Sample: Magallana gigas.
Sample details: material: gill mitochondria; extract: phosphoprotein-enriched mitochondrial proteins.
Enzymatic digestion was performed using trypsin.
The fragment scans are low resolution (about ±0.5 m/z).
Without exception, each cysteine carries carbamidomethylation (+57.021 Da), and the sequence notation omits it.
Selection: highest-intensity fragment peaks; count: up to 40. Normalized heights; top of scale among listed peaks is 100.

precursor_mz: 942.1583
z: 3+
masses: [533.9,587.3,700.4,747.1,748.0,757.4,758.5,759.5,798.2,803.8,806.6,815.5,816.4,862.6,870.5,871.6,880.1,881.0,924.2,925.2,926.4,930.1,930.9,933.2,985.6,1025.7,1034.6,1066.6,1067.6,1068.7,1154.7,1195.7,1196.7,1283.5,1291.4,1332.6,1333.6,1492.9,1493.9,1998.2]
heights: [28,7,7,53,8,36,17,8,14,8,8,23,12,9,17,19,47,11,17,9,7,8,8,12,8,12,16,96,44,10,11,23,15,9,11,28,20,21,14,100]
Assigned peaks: y10(2+) 533.9 | y5 587.3 | y6 700.4 | y14(2+) 747.1 | y7 757.4 | y7 M+1 758.5 | y15(2+) 803.8 | b14-18(2+) or y22-18(3+) 806.6 | b14(2+) 815.5 | y8 870.5 | b15(2+) 880.1 | b18-18(2+) 1025.7 | b18(2+) 1034.6 | y10 1066.6 | y10 M+1 1067.6 | y11 1195.7 | y11 M+1 1196.7 | b23(2+) 1291.4 | b11 1332.6 | b11 M+1 1333.6 | y14 1492.9 | y14 M+1 1493.9
Plausible peptides:
#1 FELKPENSNCLPSLEPVLGLTNQPK (confidence 0.90)
Mods: only the fixed ones
Molecular formula: C125H202N32O40S
Calculated mass: 2823.4477 Da
Mass error: +1.9 ppm
Matched intensity: 66%
Bonds covered: 9 of 24
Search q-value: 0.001
Neutral mass: 2823.453 Da